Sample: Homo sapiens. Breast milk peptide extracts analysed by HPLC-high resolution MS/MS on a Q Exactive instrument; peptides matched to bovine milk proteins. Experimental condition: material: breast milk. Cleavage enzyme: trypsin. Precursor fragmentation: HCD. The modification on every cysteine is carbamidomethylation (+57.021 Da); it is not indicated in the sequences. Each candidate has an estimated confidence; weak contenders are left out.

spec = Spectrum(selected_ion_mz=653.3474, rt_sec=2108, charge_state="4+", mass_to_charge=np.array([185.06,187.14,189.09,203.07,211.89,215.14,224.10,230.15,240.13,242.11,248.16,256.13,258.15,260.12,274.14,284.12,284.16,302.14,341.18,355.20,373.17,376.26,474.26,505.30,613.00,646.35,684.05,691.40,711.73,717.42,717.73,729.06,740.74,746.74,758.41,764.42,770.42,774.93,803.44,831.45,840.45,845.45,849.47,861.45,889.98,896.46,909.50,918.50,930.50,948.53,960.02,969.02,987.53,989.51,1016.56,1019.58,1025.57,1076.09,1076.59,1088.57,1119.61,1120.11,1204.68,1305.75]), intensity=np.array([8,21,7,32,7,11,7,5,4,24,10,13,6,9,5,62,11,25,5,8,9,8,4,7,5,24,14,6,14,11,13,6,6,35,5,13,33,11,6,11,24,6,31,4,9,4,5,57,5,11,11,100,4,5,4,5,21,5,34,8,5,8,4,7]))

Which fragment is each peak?
248.16 y(2) +TK, 376.26 y(3) +K, 505.30 y(4) +E, 691.40 y(6) +SV, 849.47 y(8) +TG, 948.53 y(9) +V, 1019.58 y(10) +A, 1076.59 y(11) +G, 1204.68 y(12) +K, 1305.75 y(13) +T, 717.42 y(14)++ +K, 774.93 y(15)++ +D, 840.45 y(16)++ +M, 889.98 y(17)++ +V, 918.50 y(18)++ +G, 969.02 y(19)++ +T, 646.35 y(19)+++, 1025.57 y(20)++ +I, 684.05 y(20)+++, 1076.09 y(21)++ +T, 717.73 y(21)+++, 1119.61 y(22)++ +S, 746.74 y(22)+++, 770.42 y(23)+++ +A, 803.44 y(24)+++ +V, 203.07 b(2) +DS, 302.14 b(3) +V, 373.17 b(4) +A, 230.15 y(2)-H2O, 909.50 y(18)-H2O++, 960.02 y(19)-H2O++, 1016.56 y(20)-H2O++, 185.06 b(2)-H2O, 284.12 b(3)-H2O, 274.14 a(3), 187.14 int. TI-CO, 189.09 int. ST, 215.14 int. TI, 240.13 int. EK-H2O, 242.11 int. AST-H2O, 258.15 int. EK, 260.12 int. AST, 1120.11 y(22)++ isotope

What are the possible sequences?
DSVASTITGVMDKTKGAVTGSVEKTK
Est. probability: 0.99

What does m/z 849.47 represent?
m/z: 849.47 | Ion: y(8) | Description: the last 8 residues (TGSVEKTK), charge 1+

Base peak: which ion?
Peak m/z 969.02 -> y(19)++: the last 19 residues (TGVMDKTKGAVTGSVEKTK), charge 2+.

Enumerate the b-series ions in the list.
b2, b3 and b4.

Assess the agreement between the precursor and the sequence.
Calculated m/z: 653.3468; error: +0.9 ppm.